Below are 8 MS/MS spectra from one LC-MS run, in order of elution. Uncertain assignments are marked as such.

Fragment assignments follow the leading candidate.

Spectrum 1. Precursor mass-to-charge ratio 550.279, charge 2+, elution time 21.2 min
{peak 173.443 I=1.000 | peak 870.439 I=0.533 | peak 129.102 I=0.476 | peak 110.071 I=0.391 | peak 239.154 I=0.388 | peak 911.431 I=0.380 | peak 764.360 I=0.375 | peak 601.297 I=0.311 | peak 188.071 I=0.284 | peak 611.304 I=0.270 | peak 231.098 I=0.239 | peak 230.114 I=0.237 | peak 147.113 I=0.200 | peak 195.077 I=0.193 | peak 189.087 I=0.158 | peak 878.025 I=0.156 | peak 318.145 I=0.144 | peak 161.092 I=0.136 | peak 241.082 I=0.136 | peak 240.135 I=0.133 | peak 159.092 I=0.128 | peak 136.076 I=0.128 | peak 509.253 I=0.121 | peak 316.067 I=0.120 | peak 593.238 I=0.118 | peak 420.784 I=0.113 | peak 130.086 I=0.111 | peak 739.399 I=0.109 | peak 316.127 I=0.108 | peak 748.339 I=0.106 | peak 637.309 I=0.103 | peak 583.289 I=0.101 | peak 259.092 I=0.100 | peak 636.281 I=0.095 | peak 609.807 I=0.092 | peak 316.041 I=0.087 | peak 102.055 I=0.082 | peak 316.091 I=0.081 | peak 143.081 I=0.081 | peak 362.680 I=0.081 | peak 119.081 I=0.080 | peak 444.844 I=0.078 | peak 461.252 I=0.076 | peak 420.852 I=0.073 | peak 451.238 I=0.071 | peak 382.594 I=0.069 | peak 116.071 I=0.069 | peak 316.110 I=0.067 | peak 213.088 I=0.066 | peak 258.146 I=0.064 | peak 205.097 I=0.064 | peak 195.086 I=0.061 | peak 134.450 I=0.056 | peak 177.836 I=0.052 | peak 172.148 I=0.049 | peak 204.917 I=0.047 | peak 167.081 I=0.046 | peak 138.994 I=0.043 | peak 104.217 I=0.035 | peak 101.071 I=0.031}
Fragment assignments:
- immonium Q, 101.07
- immonium E, 102.06
- y(1)-H2O, 129.10
- y(1)-NH3, 130.09
- y(1), 147.11
- b(2)-NH3, 213.09
- b(2), 230.11
- y(2)-H2O, 258.15
- y(5), 611.30
- y(6), 739.40
- y(7), 870.44
Shortlist:
1. TQMKSTFEK 0.95
Bonds covered: 4 of 8 | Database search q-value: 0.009 | Precursor neutral mass: 1098.543 Da | Residues whose order the peaks leave open: T1-Q2, S5-E8

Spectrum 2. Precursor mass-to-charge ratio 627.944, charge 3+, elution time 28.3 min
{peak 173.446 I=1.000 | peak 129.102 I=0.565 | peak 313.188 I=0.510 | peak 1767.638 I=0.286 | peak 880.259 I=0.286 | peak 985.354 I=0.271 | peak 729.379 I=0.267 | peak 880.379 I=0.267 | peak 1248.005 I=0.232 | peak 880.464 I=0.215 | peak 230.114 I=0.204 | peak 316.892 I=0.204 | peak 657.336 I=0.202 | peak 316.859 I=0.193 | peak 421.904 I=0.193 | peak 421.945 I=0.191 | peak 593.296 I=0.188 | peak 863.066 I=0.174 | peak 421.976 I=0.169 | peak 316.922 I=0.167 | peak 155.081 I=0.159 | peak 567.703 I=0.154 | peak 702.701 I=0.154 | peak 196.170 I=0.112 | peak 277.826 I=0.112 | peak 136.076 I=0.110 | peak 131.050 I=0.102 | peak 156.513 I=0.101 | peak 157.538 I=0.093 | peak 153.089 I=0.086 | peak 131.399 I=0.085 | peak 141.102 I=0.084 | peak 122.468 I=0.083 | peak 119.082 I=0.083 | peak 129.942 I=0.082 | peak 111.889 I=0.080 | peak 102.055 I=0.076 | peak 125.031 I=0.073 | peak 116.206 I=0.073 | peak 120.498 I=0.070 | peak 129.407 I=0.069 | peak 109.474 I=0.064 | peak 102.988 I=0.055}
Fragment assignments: -
Shortlist: unknown
Precursor neutral mass: 1880.810 Da

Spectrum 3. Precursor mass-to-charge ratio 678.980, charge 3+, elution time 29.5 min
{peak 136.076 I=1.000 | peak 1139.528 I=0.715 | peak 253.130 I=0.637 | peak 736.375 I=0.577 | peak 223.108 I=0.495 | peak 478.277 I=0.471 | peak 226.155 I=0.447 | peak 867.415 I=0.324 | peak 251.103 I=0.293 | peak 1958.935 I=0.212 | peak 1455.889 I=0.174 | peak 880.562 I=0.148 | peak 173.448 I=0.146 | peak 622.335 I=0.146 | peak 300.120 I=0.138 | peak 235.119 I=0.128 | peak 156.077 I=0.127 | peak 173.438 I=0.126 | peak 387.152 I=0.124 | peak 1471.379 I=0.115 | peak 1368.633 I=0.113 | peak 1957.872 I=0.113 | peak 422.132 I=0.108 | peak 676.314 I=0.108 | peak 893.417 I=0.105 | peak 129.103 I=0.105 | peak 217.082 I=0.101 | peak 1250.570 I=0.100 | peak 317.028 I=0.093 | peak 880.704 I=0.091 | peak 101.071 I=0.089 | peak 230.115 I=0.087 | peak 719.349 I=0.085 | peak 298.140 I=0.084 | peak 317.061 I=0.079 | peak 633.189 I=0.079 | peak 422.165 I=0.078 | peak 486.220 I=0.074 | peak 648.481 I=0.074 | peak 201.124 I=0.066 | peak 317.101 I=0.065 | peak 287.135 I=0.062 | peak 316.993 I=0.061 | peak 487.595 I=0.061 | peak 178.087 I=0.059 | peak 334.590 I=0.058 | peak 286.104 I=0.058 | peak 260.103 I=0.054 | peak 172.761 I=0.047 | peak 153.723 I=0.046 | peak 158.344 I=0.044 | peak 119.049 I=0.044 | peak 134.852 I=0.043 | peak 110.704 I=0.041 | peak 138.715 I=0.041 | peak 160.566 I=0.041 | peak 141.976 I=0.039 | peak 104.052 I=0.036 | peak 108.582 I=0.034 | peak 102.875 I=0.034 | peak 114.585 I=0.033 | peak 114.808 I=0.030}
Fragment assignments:
- immonium Q, 101.07
- immonium M, 104.05
- immonium Y, 136.08
- y(1), 156.08
- internal-TV, 201.12
- internal-TD, 217.08
- a(2), 223.11
- internal-PK, 226.16
- internal-TQ, 230.12
- y(2)-H2O, 235.12
- b(2), 251.10
- y(2), 253.13
- internal-TQG, 287.14
- y(4), 478.28
- y(6), 622.34
- y(13)-NH3 2+, 676.31
- y(7)-NH3, 719.35
- y(7), 736.38
- y(8), 867.42
- y(11), 1139.53
- y(12)-NH3, 1250.57
- y(13), 1368.63
Shortlist:
1. YSTDTVTQGSQMNGSPKPH 0.99
Bonds covered: 9 of 18 | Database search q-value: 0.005 | Precursor neutral mass: 2033.918 Da | Residues whose order the peaks leave open: Y1-S2, T3-V6, T7-Q8, G9-Q11, G14-S15, P16-K17

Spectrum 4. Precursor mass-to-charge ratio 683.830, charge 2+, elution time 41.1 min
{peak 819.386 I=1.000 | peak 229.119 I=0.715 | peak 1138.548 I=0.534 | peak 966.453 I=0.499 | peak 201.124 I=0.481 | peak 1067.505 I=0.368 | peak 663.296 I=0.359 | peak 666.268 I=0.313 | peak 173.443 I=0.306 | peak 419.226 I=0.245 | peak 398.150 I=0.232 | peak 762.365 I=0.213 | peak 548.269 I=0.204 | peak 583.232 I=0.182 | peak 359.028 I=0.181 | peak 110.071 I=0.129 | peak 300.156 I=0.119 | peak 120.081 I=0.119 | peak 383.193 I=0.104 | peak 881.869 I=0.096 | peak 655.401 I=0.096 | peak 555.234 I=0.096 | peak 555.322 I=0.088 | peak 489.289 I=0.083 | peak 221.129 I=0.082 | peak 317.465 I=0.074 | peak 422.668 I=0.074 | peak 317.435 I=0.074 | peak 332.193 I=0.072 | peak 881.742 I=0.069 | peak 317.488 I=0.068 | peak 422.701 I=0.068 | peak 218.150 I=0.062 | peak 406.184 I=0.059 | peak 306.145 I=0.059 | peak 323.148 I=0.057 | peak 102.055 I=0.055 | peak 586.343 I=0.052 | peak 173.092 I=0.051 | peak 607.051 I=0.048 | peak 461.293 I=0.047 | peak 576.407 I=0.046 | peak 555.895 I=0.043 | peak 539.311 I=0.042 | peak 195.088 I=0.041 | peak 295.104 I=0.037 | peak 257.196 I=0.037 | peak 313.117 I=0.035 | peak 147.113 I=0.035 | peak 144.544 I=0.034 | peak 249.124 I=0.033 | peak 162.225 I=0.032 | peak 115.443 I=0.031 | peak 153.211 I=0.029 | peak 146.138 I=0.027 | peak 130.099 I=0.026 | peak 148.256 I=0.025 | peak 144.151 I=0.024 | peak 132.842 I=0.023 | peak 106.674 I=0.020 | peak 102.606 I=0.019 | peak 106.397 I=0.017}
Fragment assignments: -
Shortlist: no confident match
Precursor neutral mass: 1365.645 Da

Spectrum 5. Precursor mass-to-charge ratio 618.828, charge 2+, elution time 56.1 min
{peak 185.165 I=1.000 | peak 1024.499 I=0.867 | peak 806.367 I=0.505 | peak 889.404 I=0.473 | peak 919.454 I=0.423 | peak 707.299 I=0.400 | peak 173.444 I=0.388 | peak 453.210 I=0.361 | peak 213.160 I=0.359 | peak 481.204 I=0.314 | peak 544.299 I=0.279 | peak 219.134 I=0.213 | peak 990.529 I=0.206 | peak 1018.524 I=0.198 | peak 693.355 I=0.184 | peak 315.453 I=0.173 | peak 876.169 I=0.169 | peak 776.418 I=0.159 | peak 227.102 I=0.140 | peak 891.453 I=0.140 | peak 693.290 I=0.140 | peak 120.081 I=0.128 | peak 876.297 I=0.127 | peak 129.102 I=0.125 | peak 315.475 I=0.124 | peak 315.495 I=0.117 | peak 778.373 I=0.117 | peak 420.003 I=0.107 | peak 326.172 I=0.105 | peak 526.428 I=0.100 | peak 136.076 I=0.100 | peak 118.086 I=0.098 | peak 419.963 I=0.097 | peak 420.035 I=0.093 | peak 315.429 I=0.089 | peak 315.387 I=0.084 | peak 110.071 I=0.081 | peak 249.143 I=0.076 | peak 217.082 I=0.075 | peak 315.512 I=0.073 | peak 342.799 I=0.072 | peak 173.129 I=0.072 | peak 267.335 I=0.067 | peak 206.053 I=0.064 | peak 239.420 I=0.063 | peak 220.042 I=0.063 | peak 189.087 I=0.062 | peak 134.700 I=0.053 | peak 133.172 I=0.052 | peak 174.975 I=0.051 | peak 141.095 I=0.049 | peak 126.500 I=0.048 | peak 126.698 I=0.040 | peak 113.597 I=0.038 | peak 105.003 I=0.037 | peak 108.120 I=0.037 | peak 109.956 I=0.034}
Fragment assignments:
- immonium H, 110.07
- y(1), 118.09
- a(2), 185.17
- b(2), 213.16
- y(2), 219.13
- internal-PEV, 326.17
- internal-IDDH, 481.20
- y(5), 544.30
- b(6), 693.36
- y(7)-H2O, 778.37
- a(8), 891.45
- b(8), 919.45
- a(9), 990.53
- b(9), 1018.52
- y(9), 1024.50
Shortlist:
1. VIIDDHPEVTV 0.85
2. none of these 0.15
Bonds covered: 5 of 10 | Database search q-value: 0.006 | Precursor neutral mass: 1235.641 Da | Residues whose order the peaks leave open: V1-I2, I3-H6, P7-E8

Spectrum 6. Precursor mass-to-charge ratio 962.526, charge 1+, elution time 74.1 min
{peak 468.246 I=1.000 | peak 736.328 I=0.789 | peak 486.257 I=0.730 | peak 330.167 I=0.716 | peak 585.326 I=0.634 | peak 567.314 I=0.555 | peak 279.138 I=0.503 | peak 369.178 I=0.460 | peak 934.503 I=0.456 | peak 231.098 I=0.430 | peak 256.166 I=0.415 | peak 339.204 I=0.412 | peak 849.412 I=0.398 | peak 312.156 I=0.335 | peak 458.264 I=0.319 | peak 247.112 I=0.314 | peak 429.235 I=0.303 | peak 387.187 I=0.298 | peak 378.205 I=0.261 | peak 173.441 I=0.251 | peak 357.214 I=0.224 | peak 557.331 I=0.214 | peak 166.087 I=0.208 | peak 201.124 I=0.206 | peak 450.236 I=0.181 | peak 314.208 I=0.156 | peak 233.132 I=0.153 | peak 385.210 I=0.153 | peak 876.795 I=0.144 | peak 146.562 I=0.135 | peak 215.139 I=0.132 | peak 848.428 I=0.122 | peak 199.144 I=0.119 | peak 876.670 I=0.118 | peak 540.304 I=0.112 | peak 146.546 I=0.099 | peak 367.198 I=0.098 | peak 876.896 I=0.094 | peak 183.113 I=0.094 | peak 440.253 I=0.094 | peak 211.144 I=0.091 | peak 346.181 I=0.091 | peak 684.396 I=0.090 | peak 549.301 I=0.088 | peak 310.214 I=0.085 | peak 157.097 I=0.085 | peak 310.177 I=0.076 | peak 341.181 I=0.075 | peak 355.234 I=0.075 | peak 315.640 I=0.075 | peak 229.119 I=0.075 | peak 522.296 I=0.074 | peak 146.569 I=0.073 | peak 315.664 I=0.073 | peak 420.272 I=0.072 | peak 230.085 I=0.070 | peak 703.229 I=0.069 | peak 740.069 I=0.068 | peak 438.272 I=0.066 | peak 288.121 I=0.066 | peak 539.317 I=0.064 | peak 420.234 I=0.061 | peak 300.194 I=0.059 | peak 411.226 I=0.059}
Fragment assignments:
- b(2), 157.10
- y(2)-CH4SO, 215.14
- b(3), 256.17
- y(2), 279.14
- internal-VVT, 300.19
- internal-VTE-H2O, 312.16
- y(3)-CH4SO, 314.21
- internal-VTE, 330.17
- b(4)-H2O, 339.20
- internal-VVM(ox), 346.18
- b(4), 357.21
- y(3), 378.21
- internal-VVTE, 429.24
- a(5), 458.26
- b(5)-H2O, 468.25
- b(5), 486.26
- a(6), 557.33
- b(6)-H2O, 567.31
- b(6), 585.33
- b(7), 684.40
Shortlist:
1. GVVTEVVM(ox)I 0.98
Bonds covered: 6 of 8 | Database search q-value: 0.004 | Precursor neutral mass: 961.519 Da | Residues whose order the peaks leave open: G1-V2, M8-I9

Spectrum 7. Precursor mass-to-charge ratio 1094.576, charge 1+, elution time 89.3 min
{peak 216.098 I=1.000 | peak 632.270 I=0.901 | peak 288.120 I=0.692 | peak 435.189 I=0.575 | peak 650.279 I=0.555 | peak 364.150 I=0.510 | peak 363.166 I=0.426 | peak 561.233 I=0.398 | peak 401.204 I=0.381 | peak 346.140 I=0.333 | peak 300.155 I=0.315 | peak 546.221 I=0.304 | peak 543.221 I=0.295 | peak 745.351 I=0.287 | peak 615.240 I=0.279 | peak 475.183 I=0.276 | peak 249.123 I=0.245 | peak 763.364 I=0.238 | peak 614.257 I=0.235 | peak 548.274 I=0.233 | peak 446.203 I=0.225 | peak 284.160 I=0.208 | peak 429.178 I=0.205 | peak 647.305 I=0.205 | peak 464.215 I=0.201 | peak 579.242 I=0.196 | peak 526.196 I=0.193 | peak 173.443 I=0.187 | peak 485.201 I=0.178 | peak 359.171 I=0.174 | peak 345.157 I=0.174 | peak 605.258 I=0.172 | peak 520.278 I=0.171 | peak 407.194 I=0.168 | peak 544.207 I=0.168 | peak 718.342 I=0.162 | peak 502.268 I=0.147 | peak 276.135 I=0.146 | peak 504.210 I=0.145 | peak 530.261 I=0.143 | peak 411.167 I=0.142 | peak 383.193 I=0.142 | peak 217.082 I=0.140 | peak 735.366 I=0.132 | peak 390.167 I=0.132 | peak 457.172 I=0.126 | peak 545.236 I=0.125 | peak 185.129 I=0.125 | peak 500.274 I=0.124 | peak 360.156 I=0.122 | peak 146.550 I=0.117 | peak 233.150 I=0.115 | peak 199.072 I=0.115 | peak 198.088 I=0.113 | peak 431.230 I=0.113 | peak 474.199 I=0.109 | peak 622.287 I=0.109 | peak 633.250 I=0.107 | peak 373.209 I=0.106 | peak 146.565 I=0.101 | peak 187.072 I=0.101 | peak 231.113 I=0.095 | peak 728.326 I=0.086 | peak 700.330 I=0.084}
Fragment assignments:
- b(2), 216.10
- y(2), 233.15
- internal-TDA, 288.12
- internal-DAL, 300.16
- internal-FTD-H2O, 346.14
- b(3), 363.17
- internal-FTD, 364.15
- internal-TDAL, 401.20
- internal-FTDA, 435.19
- b(4), 464.22
- b(5)-H2O, 561.23
- b(5), 579.24
- a(6), 622.29
- b(6)-H2O, 632.27
- b(6)-NH3, 633.25
- b(6), 650.28
- a(7), 735.37
- b(7)-H2O, 745.35
- b(7), 763.36
Shortlist:
1. SQFTDALVTI 0.98
Bonds covered: 7 of 9 | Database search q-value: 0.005 | Precursor neutral mass: 1093.569 Da | Residues whose order the peaks leave open: S1-Q2, T9-I10

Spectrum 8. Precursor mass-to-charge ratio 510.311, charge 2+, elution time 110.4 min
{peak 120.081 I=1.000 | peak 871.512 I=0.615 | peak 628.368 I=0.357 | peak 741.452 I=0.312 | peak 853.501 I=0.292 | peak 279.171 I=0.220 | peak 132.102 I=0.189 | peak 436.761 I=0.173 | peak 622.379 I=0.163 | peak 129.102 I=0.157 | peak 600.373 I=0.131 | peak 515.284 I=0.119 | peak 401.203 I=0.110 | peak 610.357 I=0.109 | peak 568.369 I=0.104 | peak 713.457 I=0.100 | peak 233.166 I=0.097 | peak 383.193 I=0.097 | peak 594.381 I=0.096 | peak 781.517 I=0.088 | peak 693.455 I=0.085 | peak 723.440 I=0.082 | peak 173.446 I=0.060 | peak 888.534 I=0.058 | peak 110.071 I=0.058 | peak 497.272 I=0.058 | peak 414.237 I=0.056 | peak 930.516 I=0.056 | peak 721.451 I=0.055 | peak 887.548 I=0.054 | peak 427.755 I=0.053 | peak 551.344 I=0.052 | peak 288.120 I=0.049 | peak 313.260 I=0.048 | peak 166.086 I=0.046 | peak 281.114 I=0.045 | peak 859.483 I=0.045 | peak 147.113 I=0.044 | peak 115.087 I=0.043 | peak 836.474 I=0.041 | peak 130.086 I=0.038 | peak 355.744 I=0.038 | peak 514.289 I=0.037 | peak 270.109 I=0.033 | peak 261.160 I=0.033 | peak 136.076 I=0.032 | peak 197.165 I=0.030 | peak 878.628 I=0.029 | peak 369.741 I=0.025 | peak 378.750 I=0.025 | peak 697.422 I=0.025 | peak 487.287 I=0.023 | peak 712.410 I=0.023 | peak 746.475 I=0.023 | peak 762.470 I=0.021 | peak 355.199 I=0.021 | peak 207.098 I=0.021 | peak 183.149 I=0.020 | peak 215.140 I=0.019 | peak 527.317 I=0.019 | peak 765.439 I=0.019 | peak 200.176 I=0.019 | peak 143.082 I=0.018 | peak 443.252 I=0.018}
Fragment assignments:
- immonium F, 120.08
- y(1), 132.10
- a(2), 200.18
- internal-TI, 215.14
- y(2)-H2O, 261.16
- internal-ADT-H2O, 270.11
- y(2), 279.17
- internal-ADT, 288.12
- internal-ADTI, 401.20
- b(4), 414.24
- internal-DTIL, 443.25
- a(5), 487.29
- b(5)-H2O, 497.27
- b(5), 515.28
- a(6), 600.37
- b(6)-H2O, 610.36
- b(6), 628.37
- a(7), 713.46
- b(7)-H2O, 723.44
- b(7), 741.45
Shortlist:
1. KVADTILFL 0.95
Bonds covered: 5 of 8 | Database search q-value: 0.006 | Precursor neutral mass: 1018.607 Da | Residues whose order the peaks leave open: K1-D4

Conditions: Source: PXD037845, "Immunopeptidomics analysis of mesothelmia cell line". The sample under study is from Homo sapiens. Protease: none. Acquisition instrument: Orbitrap Fusion.